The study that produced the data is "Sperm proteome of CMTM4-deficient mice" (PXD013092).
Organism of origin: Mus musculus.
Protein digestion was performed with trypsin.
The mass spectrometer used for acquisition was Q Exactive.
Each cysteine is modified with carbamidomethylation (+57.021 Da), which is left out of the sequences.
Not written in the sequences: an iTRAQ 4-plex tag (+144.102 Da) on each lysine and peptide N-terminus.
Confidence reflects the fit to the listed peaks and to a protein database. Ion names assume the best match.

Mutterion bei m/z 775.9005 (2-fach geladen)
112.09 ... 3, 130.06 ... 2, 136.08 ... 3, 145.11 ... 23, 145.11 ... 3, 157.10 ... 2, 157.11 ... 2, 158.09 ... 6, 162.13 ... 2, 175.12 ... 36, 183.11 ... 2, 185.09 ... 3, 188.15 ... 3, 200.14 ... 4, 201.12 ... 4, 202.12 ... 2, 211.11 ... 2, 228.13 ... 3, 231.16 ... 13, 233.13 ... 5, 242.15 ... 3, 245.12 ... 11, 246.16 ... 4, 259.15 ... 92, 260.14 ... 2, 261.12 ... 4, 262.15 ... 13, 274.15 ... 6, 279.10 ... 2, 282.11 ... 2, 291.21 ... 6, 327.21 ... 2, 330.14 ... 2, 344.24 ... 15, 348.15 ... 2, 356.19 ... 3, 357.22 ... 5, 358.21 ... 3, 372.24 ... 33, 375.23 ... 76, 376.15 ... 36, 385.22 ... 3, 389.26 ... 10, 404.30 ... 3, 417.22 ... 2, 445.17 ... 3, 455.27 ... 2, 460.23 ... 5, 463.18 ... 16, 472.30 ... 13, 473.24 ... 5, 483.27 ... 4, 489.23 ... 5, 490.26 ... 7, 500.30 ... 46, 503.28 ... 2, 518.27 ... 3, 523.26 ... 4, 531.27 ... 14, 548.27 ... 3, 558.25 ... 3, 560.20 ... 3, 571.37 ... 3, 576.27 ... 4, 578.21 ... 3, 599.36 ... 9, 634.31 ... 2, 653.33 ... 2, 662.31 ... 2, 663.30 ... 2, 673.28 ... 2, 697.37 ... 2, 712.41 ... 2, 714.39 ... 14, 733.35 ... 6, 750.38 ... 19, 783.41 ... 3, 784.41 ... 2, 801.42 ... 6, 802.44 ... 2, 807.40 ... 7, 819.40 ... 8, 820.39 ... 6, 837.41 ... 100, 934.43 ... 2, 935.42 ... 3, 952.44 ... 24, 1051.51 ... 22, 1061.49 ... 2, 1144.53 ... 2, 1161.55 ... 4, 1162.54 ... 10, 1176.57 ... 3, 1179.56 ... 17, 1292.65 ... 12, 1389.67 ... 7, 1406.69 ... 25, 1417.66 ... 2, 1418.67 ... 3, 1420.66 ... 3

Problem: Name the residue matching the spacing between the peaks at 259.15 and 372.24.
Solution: The peaks are 113.09 apart, matching leucine or isoleucine (L/I) with residue mass 113.08.

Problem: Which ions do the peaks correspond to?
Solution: 112.09 R-NH3 immonium, 136.08 Y immonium, 145.11 tag ion, 157.10 internal SP-CO, 157.11 y1-H2O, 158.09 y1-NH3, 175.12 y1, 183.11 internal IS-H2O, 185.09 internal SP, 200.14 internal QV-CO, 201.12 internal IS, 228.13 internal QV, 231.16 a1, 233.13 internal PY-CO, 242.15 internal IQ, 245.12 y2-NH3, 259.15 b1, 261.12 internal PY, 262.15 y2, 279.10 internal YD, 330.14 internal SPY-H2O, 344.24 a2, 348.15 internal SPY, 357.22 y3-H2O, 358.21 y3-NH3, 372.24 b2, 375.23 y3, 376.15 internal PYD, 463.18 internal DSPY, 472.30 a3, 473.24 y4-NH3, 483.27 b3-NH3, 489.23 internal PYDI, 490.26 y4, 500.30 b3, 571.37 a4, 576.27 internal PYDIS, 599.36 b4, 653.33 y5, 697.37 b5-NH3, 714.39 b5, 733.35 y6-NH3, 750.38 y6, 783.41 b6-H2O, 801.42 b6, 819.40 y7-H2O, 837.41 y7, 934.43 y8-H2O, 935.42 y8-NH3, 952.44 y8, 1051.51 y9, 1161.55 y10-H2O, 1162.54 y10-NH3, 1176.57 b9, 1179.56 y10, 1292.65 y11

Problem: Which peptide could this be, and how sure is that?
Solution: NIQVDSPYDISR
Posterior probability: 99%

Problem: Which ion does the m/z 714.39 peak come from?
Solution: m/z 714.39, ion b5, the first 5 residues (NIQVD), charge 1+.